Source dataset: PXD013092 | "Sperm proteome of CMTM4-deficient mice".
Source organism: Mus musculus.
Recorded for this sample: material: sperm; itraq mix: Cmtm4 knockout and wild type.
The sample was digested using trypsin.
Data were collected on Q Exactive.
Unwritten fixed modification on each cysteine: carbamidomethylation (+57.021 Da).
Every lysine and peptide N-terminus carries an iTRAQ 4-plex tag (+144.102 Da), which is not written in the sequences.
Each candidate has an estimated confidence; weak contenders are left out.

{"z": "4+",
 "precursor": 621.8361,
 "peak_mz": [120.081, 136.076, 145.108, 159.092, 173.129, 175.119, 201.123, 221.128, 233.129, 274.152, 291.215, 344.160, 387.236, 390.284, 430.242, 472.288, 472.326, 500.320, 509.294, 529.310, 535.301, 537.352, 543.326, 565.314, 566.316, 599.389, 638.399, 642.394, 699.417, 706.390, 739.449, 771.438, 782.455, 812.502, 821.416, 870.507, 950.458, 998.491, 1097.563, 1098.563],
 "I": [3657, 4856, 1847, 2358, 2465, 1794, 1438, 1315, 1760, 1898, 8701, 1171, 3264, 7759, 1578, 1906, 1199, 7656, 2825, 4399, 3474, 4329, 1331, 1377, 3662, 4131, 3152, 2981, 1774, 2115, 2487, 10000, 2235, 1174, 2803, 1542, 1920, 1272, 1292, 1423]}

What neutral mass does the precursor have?
Computed: 2483.315 Da. Method: (m/z − 1.00728) × 4.

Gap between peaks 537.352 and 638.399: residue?
The spacing of 101.047 matches threonine (T), whose residue mass is 101.048.

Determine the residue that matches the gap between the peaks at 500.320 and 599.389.
The distance between the peaks is 99.069, which fits the residue mass of valine (V), 99.068.

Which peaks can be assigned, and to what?
ion	m/z
y1	291.215
y2	390.284
y3	537.352
y4	638.399
y5	739.449
b1	274.152
b2	387.236
b3	500.320
b4	599.389
b6	771.438
b7	870.507
y8-NH3	1097.563
a3	472.326
int. TV-CO	173.129
int. TV	201.123
imm(F)	120.081
imm(Y)	136.076
cleaved tag	145.108
y8-NH3 M+1	1098.563

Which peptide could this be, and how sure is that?
EILVGDVGQTVDDPYTTFVK - 90%